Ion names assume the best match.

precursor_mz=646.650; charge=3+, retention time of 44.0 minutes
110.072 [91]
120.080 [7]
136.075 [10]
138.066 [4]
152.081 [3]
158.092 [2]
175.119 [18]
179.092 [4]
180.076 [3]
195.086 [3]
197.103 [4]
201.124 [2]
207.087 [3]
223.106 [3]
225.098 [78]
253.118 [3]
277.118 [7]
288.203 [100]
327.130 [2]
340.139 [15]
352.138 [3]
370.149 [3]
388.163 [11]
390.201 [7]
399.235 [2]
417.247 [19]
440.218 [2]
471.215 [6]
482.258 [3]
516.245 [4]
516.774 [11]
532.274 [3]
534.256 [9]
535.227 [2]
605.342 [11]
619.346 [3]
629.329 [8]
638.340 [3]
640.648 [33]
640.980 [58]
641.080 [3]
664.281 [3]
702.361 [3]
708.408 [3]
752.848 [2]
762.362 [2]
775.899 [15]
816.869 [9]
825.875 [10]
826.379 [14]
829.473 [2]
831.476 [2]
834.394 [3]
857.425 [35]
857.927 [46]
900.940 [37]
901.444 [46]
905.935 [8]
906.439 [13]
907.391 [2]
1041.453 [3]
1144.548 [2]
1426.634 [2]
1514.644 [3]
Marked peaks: 175.119 y1+, 288.203 y2+, 417.247 y3+, 532.274 y4+, 516.774 y9++, 702.361 y12++, 775.899 y13++, 857.425 y14++, 900.940 y15++, 225.098 b2+, 388.163 b3+, 535.227 b4+, 664.281 b5+, 825.875 b14++, 158.092 y1-NH3+, 399.235 y3-H2O+, 1144.548 y10-NH3+, 629.329 y11-NH3++, 207.087 b2-H2O+, 370.149 b3-H2O+, 752.848 b13-NH3++, 816.869 b14-H2O++, 197.103 a2+, 640.648 prec-H2O+++, 640.980 prec-NH3+++, 277.118 FE internal, 390.201 FEL internal, 110.072 Imm-H, 120.080 Imm-F, 136.075 Imm-Y, 826.379 b14++ M+1, 857.927 y14++ M+1, 901.444 y15++ M+1
Suggested sequence: HSYFELESSGLRDEIR
Estimated confidence: confident
Competing matches: n/a
Modified residues: none | Formula: C84H128N24O29 | Organism: Homo sapiens

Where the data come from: Taxonomy: Homo sapiens. Spectra were acquired by HCD fragmentation.